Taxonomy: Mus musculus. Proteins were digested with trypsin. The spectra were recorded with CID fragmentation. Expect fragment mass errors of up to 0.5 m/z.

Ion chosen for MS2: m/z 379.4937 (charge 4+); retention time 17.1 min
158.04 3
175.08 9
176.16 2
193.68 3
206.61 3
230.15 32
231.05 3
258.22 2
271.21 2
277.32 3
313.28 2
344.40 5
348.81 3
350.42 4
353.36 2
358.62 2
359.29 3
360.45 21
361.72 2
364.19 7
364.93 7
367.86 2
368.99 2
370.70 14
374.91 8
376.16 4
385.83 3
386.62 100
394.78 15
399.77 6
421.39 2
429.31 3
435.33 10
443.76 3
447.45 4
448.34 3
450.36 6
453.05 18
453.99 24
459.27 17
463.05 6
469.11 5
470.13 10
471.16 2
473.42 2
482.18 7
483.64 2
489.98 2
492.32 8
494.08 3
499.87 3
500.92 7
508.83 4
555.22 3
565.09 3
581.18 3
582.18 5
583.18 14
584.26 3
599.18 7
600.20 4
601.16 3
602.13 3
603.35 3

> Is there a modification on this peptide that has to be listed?
Yes, report a TMT 6/10/11-plex tag on the N-terminus and a TMT 6/10/11-plex tag on K9.

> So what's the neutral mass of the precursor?
The expression (m/z − 1.00728) × 4 evaluates to 1513.946 Da.

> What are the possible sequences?
[+229.1629]-RIVEAANRK[+229.1629] - high

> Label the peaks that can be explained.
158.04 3 unknown
175.08 9 unknown
176.16 2 unknown
193.68 3 unknown
206.61 3 unknown
230.15 32 unknown
231.05 3 unknown
258.22 2 unknown
271.21 2 unknown
277.32 3 unknown
313.28 2 unknown
344.40 5 unknown
348.81 3 unknown
350.42 4 unknown
353.36 2 unknown
358.62 2 unknown
359.29 3 unknown
360.45 21 unknown
361.72 2 unknown
364.19 7 unknown
364.93 7 unknown
367.86 2 unknown
368.99 2 unknown
370.70 14 unknown
374.91 8 unknown
376.16 4 unknown
385.83 3 unknown
386.62 100 b1 or y5-NH3^2+
394.78 15 y5^2+
399.77 6 unknown
421.39 2 unknown
429.31 3 unknown
435.33 10 b6^2+
443.76 3 unknown
447.45 4 unknown
448.34 3 unknown
450.36 6 unknown
453.05 18 unknown
453.99 24 unknown
459.27 17 y6^2+
463.05 6 unknown
469.11 5 unknown
470.13 10 unknown
471.16 2 unknown
473.42 2 unknown
482.18 7 unknown
483.64 2 unknown
489.98 2 unknown
492.32 8 b7^2+
494.08 3 unknown
499.87 3 unknown
500.92 7 unknown
508.83 4 unknown
555.22 3 unknown
565.09 3 unknown
581.18 3 unknown
582.18 5 unknown
583.18 14 unknown
584.26 3 unknown
599.18 7 unknown
600.20 4 unknown
601.16 3 unknown
602.13 3 unknown
603.35 3 unknown

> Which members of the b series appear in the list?
b6 and b7.